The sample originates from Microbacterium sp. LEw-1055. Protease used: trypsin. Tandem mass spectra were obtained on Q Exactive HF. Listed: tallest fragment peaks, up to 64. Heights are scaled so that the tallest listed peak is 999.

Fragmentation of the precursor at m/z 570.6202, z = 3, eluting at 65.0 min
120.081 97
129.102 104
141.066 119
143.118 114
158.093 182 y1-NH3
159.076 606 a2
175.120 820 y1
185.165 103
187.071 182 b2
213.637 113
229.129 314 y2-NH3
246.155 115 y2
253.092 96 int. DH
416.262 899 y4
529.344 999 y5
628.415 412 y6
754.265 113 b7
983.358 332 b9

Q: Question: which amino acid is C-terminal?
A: Arginine [R].

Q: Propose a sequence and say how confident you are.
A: {"DAEDDHATQVVLGIAR": "very strong, 99%"}

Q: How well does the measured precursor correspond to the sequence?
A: The deviation from the calculated m/z of 570.6200 is +0.4 ppm.